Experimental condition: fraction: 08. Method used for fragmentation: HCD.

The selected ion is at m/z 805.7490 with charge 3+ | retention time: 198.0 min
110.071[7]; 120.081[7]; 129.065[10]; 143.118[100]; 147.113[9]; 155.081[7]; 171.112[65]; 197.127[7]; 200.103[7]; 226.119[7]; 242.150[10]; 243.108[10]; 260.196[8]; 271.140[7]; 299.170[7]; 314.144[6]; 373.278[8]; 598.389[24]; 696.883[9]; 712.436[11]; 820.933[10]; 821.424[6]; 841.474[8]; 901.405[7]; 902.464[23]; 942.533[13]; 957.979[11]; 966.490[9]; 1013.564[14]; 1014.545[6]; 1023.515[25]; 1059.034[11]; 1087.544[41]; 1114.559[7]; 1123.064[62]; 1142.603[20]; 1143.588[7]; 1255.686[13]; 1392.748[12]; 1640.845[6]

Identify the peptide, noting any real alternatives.
AVAGANQYTFHLEATENPGALIK
How sure: 99%

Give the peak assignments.
147.113: y1
260.196: y2
373.278: y3
598.389: y6
712.436: y7
841.474: y8
1013.564: y10
1142.603: y11
1255.686: y12
1392.748: y13
696.883: y13++
1640.845: y15
820.933: y15++
902.464: y16++
966.490: y17++
1023.515: y18++
1059.034: y19++
1087.544: y20++
1123.064: y21++
171.112: b2
242.150: b3
299.170: b4
957.979: y17-NH3++
1114.559: y21-NH3++
143.118: a2
129.065: AG internal
155.081: PG internal
200.103: AGA internal
226.119: PGA internal
243.108: NQ internal
314.144: ANQ internal
110.071: immonium H
120.081: immonium F

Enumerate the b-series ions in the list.
b2, b3 and b4.

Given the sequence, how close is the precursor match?
Using the theoretical m/z of 805.7483, one obtains an error of +0.9 ppm.

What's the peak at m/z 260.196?
m/z 260.196 = y2; the last 2 residues (IK), charge 1+.